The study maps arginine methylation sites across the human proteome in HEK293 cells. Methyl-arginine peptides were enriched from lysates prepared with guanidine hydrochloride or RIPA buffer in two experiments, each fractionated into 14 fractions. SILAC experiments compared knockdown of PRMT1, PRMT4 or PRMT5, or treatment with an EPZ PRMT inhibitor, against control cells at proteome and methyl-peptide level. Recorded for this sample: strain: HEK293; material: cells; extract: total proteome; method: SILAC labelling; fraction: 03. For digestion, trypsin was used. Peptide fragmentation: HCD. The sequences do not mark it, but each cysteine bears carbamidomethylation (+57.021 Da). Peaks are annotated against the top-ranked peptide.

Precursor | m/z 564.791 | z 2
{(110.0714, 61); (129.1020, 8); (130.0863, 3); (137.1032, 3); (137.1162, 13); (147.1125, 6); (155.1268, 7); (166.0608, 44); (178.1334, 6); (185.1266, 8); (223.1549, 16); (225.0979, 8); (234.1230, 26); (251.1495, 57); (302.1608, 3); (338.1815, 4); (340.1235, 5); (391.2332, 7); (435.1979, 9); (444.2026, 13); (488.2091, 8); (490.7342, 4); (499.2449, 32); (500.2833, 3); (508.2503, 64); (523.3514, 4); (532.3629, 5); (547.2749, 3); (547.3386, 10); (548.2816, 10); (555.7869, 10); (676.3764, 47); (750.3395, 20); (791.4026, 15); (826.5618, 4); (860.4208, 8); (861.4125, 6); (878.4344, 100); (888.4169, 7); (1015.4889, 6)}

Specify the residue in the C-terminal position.
The residue is lysine (K).

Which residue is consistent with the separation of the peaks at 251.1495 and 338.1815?
A residue mass of 87.0320, that of serine (S), matches the observed gap of 87.0320.

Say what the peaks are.
y1 +K 147.1125 | y3 +PF 391.2332 | y4 +R 547.3386 | y5 +E 676.3764 | y6 +D 791.4026 | y7 +S 878.4344 | y8 +H 1015.4889 | y8^2 508.2503 | b2 +IH 251.1495 | b3 +S 338.1815 | y1-H2O 129.1020 | y1-NH3 130.0863 | y7-H2O 860.4208 | y7-NH3 861.4125 | y8-H2O^2 499.2449 | b4-H2O 435.1979 | a2 223.1549 | precursor-H2O^2 555.7869 | internal-HS 225.0979 | internal-HSD 340.1235 | internal-SDER 488.2091 | H immonium 110.0714

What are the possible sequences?
IHSDERPFK - confident

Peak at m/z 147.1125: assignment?
The signal at m/z 147.1125 is annotated y1: the last residue (K), charge 1+.

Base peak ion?
m/z 878.4344: y7, the last 7 residues (SDERPFK), charge 1+.

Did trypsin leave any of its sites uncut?
None were missed.

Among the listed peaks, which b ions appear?
b2 and b3.